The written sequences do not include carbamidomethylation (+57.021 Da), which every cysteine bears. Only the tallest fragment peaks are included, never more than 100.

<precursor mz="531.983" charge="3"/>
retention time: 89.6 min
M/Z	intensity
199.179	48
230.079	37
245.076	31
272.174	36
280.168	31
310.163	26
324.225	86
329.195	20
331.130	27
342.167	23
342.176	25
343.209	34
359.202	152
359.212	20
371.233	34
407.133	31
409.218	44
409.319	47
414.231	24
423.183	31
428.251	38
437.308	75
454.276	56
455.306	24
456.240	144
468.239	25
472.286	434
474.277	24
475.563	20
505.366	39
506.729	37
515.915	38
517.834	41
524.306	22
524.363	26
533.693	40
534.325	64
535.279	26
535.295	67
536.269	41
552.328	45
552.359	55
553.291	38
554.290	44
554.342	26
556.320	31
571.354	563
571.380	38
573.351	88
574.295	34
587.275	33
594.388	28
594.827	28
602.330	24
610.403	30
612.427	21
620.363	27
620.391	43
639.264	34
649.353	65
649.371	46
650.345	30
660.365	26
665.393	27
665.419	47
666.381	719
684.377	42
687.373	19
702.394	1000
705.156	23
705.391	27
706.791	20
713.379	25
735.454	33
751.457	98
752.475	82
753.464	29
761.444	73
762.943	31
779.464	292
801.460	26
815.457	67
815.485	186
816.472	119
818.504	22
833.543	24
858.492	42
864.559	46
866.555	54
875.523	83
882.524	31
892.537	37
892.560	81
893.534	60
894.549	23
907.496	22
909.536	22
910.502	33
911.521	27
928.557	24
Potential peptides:
* PLLLNDLLMVLSPR, 0.99
Modified residues: none; Molecular formula: C73H128N18O19S; Calculated monoisotopic mass: 1592.9324 Da; Cleavages seen: 9 of 13; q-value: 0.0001; Source protein: Clathrin heavy chain 1 (CLTC, Q00610); Position in protein: 1416-1429; Taxon: Homo sapiens; Precursor neutral mass: 1592.927 Da; Order not shown by the fragments: P1-L3, N5-D6, P13-R14
Peak labels: y2 272.174 | b3 324.225 | y3-NH3 342.176 | y3 359.202 | a4 409.319 | b4 437.308 | y4-H2O 454.276 | y4 472.286 | b5-NH3 534.325 | y5 571.354 | b6-NH3 649.353 | b6 666.381 | y6-H2O 684.377 | y6 702.394 | b7-H2O 761.444 | b7 779.464 | y7 815.485 | b8-NH3 875.523 | b8 892.560 | y8-NH3 911.521 | y8 928.557

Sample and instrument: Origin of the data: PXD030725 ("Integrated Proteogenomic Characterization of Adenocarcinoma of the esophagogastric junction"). Taxonomy: Homo sapiens. Sample details: material: esophagogastric junction tissue. Digested with trypsin. MS used: autoflex.